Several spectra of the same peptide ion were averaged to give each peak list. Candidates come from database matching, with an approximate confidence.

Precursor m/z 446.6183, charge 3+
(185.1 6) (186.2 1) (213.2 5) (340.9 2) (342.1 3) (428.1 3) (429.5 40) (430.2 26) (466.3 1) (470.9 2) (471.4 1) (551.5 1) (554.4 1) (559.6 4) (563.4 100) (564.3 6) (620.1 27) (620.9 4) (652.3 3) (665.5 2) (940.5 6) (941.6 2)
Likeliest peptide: VLGKPIEELLVK
How sure: 90%
Modified residues: none
Theoretical neutral mass: 1336.8330 Da
Protein match: E3 ubiquitin-protein ligase ptr1 (ptr1, O13834)
Position in protein: 235-246
Stretches of unproven order: G3-K4, P5-K12
Fragment assignments: 940.5 is y8, 470.9 is y8^2, 563.4 is y10^2, 620.1 is y11^2, 213.2 is b2, 342.1 is y3-17, 185.1 is a2, 941.6 is y8 isotope

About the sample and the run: The material is from Schizosaccharomyces pombe. The data were collected using CID fragmentation. Fragment masses are of low resolution, good to about 0.5 m/z.